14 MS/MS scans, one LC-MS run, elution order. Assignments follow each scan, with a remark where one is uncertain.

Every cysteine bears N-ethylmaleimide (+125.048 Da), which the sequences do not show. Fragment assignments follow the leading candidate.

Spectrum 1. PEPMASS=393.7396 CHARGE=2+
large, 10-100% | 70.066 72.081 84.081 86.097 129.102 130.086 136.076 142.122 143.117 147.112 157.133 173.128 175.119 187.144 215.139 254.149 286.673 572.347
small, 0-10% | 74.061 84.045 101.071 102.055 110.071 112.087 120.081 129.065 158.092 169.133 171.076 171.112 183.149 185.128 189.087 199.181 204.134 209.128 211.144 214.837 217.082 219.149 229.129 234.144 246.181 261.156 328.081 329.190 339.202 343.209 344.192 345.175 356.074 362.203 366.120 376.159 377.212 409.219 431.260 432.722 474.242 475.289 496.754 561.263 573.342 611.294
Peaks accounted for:
y(1)	147.112
y(2)	234.144
y(3)	362.203
y(4)	475.289
y(5)^2	286.673
b(2)	215.139
y(1)-H2O	129.102
y(1)-NH3	130.086
y(3)-H2O	344.192
y(3)-NH3	345.175
a(2)	187.144
PI-CO internal	183.149
PI internal	211.144
PIQ internal	339.202
imm(P)	70.066
imm(T)	74.061
imm(Q-NH3)	84.045
imm(K-NH3)	84.081
imm(L/I)	86.097
imm(Q)	101.071
Putative peptide: ITPIQSK - 85%; or another sequence or form - 15%
Matched intensity: 54%; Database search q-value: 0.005; Residues whose order the peaks leave open: I1-T2

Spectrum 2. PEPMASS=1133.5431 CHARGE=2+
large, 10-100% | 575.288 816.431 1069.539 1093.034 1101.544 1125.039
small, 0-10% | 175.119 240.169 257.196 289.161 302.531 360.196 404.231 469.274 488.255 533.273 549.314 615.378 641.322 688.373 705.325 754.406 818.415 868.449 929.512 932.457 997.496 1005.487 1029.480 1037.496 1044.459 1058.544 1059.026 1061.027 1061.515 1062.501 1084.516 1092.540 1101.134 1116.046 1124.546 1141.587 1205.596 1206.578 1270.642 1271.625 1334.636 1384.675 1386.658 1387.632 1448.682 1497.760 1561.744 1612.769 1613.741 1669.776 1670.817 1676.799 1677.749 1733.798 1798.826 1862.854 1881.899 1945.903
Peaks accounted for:
y(1)	175.119
y(2)	289.161
y(3)	360.196
y(4)	488.255
y(5)	575.288
y(6)	688.373
y(7)	816.431
y(8)	929.512
y(9)	1058.544
y(10)	1205.596
y(11)	1334.636
y(12)	1448.682
y(13)	1561.744
y(14)	1676.799
y(15)	1733.798
y(16)	1862.854
b(2)	257.196
b(3)	404.231
b(4)	533.273
b(6)	705.325
b(7)	818.415
b(8)	932.457
y(10)-CH4SO	1141.587
y(11)-CH4SO	1270.642
y(12)-CH4SO	1384.675
y(13)-CH4SO	1497.760
b(2)-NH3	240.169
b(4)-CH4SO	469.274
b(6)-CH4SO	641.322
b(7)-CH4SO	754.406
b(8)-CH4SO	868.449
b(9)-CH4SO	997.496
b(9)-NH3	1044.459
b(12)-CH4SO	1386.658
b(18)-H2O^2	1037.496
precursor-CH4SO^2	1101.544
precursor-H2O^2	1124.546
precursor-NH3^2	1125.039
Putative peptide: KKM[Oxidation]EGDLNEM[Oxidation]EIQLSQANR - 99%
Matched intensity: 67%; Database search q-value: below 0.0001; Residues whose order the peaks leave open: none

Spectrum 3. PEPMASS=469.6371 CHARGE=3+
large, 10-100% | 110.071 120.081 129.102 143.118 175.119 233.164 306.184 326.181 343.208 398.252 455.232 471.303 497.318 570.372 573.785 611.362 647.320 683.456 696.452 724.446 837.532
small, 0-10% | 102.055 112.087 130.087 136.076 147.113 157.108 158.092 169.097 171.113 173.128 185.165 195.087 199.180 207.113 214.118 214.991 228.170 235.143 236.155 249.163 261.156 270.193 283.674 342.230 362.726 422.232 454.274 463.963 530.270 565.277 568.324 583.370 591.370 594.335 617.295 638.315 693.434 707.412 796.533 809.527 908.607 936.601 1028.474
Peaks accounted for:
y(1)	175.119
y(3)	343.208
y(4)	471.303
y(4)^2	236.155
y(5)	570.372
y(6)	683.456
y(6)^2	342.230
y(7)	796.533
b(2)	270.193
b(3)	398.252
b(4)	497.318
b(4)^2	249.163
b(5)	611.362
b(5)^2	306.184
b(6)	724.446
b(6)^2	362.726
b(7)	837.532
b(8)	936.601
y(1)-H2O	157.108
y(1)-NH3	158.092
y(3)-NH3	326.181
y(4)-NH3	454.274
b(5)-NH3	594.335
a(5)	583.370
a(6)	696.452
a(8)	908.607
precursor-NH3^3	463.963
PA internal	169.097
VN internal	214.118
VK internal	228.170
imm(R-NH3)	112.087
Putative peptide: RLQVNILVKPAR - 99%
Matched intensity: 65%; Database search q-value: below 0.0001; Residues whose order the peaks leave open: R1-L2, P10-A11

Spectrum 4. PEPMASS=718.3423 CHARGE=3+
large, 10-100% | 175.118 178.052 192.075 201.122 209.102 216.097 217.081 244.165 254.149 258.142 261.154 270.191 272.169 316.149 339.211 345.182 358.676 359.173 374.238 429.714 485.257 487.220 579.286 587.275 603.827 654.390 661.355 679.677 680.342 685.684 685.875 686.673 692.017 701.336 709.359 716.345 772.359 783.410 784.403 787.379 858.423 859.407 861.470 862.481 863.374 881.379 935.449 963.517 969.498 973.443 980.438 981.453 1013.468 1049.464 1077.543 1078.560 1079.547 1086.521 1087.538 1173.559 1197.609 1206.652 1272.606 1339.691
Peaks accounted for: -
Putative peptide: no reliable match

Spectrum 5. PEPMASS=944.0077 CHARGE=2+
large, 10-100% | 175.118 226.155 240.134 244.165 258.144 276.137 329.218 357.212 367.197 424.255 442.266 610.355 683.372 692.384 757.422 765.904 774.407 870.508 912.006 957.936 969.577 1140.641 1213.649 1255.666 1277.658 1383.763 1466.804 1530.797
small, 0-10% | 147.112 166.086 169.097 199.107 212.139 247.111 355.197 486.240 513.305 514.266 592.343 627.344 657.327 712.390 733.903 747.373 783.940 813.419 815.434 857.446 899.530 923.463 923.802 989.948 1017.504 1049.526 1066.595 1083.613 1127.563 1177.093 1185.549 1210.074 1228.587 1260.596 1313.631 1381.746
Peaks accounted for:
y(1)	147.112
y(2)	244.165
y(4)	442.266
y(5)	513.305
y(6)	610.355
y(7)	757.422
y(8)	870.508
y(9)	969.577
y(10)	1083.613
y(11)	1140.641
y(12)	1255.666
y(13)	1383.763
y(13)^2	692.384
y(14)	1530.797
y(14)^2	765.904
y(15)^2	815.434
b(3)	258.144
b(4)	357.212
b(7)	747.373
b(10)	1017.504
b(12)	1277.658
y(2)-H2O	226.155
y(4)-H2O	424.255
y(6)-H2O	592.343
y(10)-NH3	1066.595
y(14)-CH4SO	1466.804
y(14)-CH4SO^2	733.903
b(3)-H2O	240.134
b(5)-H2O	486.240
b(7)-CH4SO	683.372
b(12)-CH4SO	1213.649
b(14)-CH4SO	1381.746
b(16)-H2O^2	813.419
a(4)	329.218
precursor-CH4SO^2	912.006
PA internal	169.097
PT internal	199.107
VM[Oxidation] internal	247.111
M[Oxidation]K internal	276.137
PAPT internal	367.197
Putative peptide: GTVVM[Oxidation]KDGNVIFPAPTPK - 99%
Matched intensity: 81%; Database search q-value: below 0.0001; Residues whose order the peaks leave open: G1-V3, P15-T16

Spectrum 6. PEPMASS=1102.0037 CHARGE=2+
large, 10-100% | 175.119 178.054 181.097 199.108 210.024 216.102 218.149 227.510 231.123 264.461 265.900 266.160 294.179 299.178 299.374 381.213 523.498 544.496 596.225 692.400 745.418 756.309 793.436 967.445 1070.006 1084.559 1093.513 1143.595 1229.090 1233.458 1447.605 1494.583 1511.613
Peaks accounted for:
y(2)	218.149
y(3)	381.213
y(6)	692.400
y(7)	793.436
b(2)	266.160
b(11)	1511.613
b(11)^2	756.309
b(11)-CH4SO	1447.605
b(11)-NH3	1494.583
precursor-CH4SO^2	1070.006
Putative peptide: KHNNCM[Oxidation]AECLTPTIYAK - 90%
Matched intensity: 39%; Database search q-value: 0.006; Residues whose order the peaks leave open: K1-H2, N3-L10, P12-I14, A16-K17

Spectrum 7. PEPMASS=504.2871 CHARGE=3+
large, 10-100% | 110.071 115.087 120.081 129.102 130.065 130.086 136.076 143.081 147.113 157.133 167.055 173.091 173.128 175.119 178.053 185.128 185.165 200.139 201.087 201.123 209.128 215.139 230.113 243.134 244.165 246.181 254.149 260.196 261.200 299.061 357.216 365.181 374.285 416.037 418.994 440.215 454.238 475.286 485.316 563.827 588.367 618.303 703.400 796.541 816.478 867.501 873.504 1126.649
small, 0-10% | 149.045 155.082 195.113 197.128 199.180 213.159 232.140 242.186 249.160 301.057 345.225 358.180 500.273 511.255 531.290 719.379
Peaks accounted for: -
Putative peptide: no confident match

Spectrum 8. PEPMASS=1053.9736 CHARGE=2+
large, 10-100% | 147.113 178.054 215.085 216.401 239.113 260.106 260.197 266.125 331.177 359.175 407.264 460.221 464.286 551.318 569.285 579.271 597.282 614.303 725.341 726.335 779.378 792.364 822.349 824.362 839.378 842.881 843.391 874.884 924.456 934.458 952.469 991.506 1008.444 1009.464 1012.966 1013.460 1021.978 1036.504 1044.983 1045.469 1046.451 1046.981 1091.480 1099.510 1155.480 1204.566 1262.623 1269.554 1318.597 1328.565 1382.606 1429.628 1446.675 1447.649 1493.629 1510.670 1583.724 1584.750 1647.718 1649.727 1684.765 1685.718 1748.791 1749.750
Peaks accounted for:
y(1)	147.113
y(2)	260.197
y(3)	407.264
y(4)	464.286
y(5)	551.318
y(6)	779.378
y(8)	1008.444
y(9)	1155.480
y(11)	1382.606
y(12)	1510.670
y(13)	1647.718
y(13)^2	824.362
y(14)	1748.791
y(14)^2	874.884
b(3)	260.106
b(4)	359.175
b(5)	460.221
b(6)	597.282
b(7)	725.341
b(8)	839.378
b(9)	952.469
b(10)	1099.510
b(12)	1328.565
b(14)^2	822.349
y(9)-CH4SO	1091.480
y(10)-CH4SO	1204.566
y(12)-CH4SO	1446.675
y(12)-NH3	1493.629
y(13)-CH4SO	1583.724
y(13)-CH4SO^2	792.364
y(14)-CH4SO	1684.765
b(6)-H2O	579.271
b(9)-H2O	934.458
a(4)	331.177
a(6)	569.285
precursor-CH4SO^2	1021.978
precursor-H2O^2	1044.983
precursor-NH3^2	1045.469
TH internal	239.113
HQ internal	266.125
Putative peptide: GAMVTHQNIM[Oxidation]NDCSGFIK - 99%
Matched intensity: 71%; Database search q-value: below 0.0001; Residues whose order the peaks leave open: G1-M3, N11-D12

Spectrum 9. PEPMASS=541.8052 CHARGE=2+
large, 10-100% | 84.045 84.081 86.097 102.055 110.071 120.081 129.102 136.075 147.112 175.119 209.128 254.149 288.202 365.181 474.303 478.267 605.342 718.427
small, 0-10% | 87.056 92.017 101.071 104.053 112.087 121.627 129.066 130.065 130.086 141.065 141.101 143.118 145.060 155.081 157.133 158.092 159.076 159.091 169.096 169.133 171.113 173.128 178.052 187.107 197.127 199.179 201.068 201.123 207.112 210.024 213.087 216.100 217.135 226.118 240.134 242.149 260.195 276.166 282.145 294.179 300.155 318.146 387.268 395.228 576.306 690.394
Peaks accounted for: -
Putative peptide: not identified

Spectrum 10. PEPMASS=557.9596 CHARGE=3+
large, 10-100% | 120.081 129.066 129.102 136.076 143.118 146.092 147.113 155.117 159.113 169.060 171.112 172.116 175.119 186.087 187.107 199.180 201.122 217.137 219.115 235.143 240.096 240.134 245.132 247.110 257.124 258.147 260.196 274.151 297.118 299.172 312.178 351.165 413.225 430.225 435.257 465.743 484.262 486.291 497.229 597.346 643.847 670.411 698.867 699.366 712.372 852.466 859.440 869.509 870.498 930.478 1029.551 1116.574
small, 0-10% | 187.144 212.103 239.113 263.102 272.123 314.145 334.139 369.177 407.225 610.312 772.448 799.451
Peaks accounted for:
y(1)	175.119
y(2)	312.178
y(3)	413.225
y(4)	484.262
y(5)	597.346
y(6)	712.372
y(7)	859.440
y(7)^2	430.225
y(8)	930.478
y(8)^2	465.743
y(9)	1029.551
y(10)	1116.574
y(12)^2	643.847
b(2)	129.066
b(3)	257.124
y(13)-H2O^2	698.867
y(13)-NH3^2	699.366
b(3)-H2O	239.113
b(3)-NH3	240.096
GL-CO internal	143.118
SV-CO internal	159.113
GL internal	171.112
GQ internal	186.087
SV internal	187.107
LS internal	201.122
GLS-H2O internal	240.134
GLS internal	258.147
FD internal	263.102
QGL internal	299.172
GQQ internal	314.145
AFD internal	334.139
imm(F)	120.081
Putative peptide: AGQQGLSVAFDLATHR via the M+1 peak - 90%
Matched intensity: 54%; Residues whose order the peaks leave open: A1-G2, G5-L6

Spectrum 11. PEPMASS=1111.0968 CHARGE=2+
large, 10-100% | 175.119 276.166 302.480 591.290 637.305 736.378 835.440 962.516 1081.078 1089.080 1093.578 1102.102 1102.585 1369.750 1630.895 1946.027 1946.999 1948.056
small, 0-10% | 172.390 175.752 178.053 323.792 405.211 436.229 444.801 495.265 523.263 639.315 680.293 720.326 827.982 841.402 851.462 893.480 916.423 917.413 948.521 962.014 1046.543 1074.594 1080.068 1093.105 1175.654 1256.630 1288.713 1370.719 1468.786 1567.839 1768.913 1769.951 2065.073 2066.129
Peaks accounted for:
y(1)	175.119
y(2)	276.166
y(3)	405.211
y(4)	591.290
y(5)	720.326
y(8)	1046.543
y(15)^2	893.480
y(16)^2	962.014
b(4)	436.229
b(5)	523.263
b(6)	637.305
b(7)	736.378
b(8)	835.440
b(9)	948.521
b(11)	1175.654
b(12)	1288.713
b(15)	1630.895
b(17)	1946.027
y(7)-NH3	916.423
y(10)-NH3	1256.630
y(12)-NH3	1468.786
y(13)-NH3	1567.839
y(15)-NH3	1768.913
a(5)	495.265
precursor-H2O^2	1102.102
precursor-NH3^2	1102.585
y(16)^2 M+1	962.516
Putative peptide: AVQHSNVVINLIGREWETR - 99%
Matched intensity: 69%; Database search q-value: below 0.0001; Residues whose order the peaks leave open: A1-Q3, N10-L11, G13-R14

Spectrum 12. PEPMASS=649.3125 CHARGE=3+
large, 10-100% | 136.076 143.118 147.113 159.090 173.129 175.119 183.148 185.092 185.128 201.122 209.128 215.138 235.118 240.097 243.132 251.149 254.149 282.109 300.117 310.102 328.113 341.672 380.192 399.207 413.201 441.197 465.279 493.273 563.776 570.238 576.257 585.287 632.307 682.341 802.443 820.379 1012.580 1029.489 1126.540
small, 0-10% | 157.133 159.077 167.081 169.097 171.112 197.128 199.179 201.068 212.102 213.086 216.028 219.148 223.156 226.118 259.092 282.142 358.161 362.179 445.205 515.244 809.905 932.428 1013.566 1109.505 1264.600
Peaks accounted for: -
Putative peptide: unassigned

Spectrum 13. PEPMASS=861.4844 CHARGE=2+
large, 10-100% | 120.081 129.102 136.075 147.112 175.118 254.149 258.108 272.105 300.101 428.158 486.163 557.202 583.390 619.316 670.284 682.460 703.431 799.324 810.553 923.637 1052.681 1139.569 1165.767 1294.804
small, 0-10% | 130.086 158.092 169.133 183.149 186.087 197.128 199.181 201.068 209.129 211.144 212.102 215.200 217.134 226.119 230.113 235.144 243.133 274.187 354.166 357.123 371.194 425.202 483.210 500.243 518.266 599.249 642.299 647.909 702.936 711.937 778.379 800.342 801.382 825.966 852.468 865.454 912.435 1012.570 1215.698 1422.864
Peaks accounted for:
y(1)	175.118
y(2)	274.187
y(5)	583.390
y(6)	682.460
y(7)	810.553
y(8)	923.637
y(9)	1052.681
y(10)	1165.767
y(11)	1294.804
y(11)^2	647.909
y(12)	1422.864
y(12)^2	711.937
y(13)^2	825.966
b(2)	300.101
b(3)	428.158
b(4)	557.202
b(5)	670.284
b(6)	799.324
b(9)	1139.569
y(1)-NH3	158.092
y(12)-H2O^2	702.936
y(12)-NH3^2	703.431
a(2)	272.105
precursor-H2O^2	852.468
VP-CO internal	169.133
PL-CO internal	183.149
VP internal	197.128
PL internal	211.144
QE-CO internal	230.113
EL internal	243.133
QE internal	258.108
CQ internal	357.123
QEL internal	371.194
CQE internal	486.163
CQEL internal	599.249
Putative peptide: ACQELELKVPLVVR - 99%
Matched intensity: 72%; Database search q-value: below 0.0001; Residues whose order the peaks leave open: P10-V12

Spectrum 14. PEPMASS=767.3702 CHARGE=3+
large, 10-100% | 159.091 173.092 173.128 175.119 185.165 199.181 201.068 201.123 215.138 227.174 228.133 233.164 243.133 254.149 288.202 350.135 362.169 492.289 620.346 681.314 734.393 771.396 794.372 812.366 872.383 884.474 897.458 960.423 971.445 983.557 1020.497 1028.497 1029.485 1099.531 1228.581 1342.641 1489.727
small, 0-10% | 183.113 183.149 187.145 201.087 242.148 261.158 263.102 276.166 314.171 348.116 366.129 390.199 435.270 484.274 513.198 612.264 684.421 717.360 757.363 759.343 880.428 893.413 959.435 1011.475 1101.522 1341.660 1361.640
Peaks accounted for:
y(1)	175.119
y(2)	288.202
y(3)	435.270
y(4)	492.289
y(5)	620.346
y(6)	734.393
y(7)	897.458
y(8)	1028.497
y(9)	1099.531
y(10)	1228.581
y(11)	1341.660
b(2)	201.123
b(8)	959.435
y(6)-NH3	717.360
y(7)-NH3	880.428
y(8)-NH3	1011.475
b(2)-H2O	183.113
b(7)-H2O	794.372
a(2)	173.128
EA-CO internal	173.092
EA internal	201.087
LE-CO internal	215.138
FL-CO internal	233.164
LE internal	243.133
FL internal	261.158
DF internal	263.102
LEA internal	314.171
YSD-H2O internal	348.116
SDF internal	350.135
DFV internal	362.169
YSD internal	366.129
FLE internal	390.199
YSDF internal	513.198
Putative peptide: SIYSDFVFLEAMYNQGFIR - 99%
Matched intensity: 65%; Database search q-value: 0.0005; Residues whose order the peaks leave open: S1-I2, Y3-F8

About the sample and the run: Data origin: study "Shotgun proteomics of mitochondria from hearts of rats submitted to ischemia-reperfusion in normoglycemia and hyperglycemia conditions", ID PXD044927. Sample species: Rattus norvegicus. For digestion, trypsin was used. Acquisition instrument: Q Exactive HF.